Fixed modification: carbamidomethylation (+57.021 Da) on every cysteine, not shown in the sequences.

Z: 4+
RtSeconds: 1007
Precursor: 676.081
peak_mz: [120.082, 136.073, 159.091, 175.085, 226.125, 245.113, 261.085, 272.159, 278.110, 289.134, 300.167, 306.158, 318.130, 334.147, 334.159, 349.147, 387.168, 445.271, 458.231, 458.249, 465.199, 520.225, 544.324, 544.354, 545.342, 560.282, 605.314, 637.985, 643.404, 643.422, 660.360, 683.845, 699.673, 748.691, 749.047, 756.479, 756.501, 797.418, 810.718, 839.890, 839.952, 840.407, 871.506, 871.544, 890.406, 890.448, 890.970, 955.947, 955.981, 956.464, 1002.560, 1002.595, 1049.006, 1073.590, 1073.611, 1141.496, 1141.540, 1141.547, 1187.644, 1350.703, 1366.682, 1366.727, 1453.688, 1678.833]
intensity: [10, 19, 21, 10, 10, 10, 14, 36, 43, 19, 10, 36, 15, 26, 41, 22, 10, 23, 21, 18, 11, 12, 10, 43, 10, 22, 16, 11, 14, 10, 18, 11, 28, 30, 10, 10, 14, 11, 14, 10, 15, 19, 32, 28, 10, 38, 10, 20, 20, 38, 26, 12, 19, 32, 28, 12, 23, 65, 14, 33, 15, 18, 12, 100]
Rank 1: SAIWFWMTPQSPKPSCHDVITGR
P(correct): 99%
Molecular formula: C122H181N33O33S2
Theoretical neutral mass: 2700.2941 Da
Matched intensity: 34%
Bond coverage: 11 of 22
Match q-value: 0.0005
Precursor neutral mass: 2700.295 Da
Peak annotations: 1678.833 is y(15), 890.448 is y(16)^2+, 272.159 is b(3), 748.691 is y(19)^3+, 699.673 is y(18)^3+, 1141.540 is y(10), 560.282 is y(15)^3+, 159.091 is immonium W, 955.947 is y(17)^2+, 1049.006 is y(18)^2+, 458.249 is b(4), 660.360 is y(6), 605.314 is b(5), 1366.682 is y(12), 810.718 is y(20)^3+, 683.845 is y(12)^2+, 797.418 is y(7), 120.082 is immonium F, 545.342 is y(5)

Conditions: Enzyme: trypsin. Mass spectrometer used: TripleTOF 5600.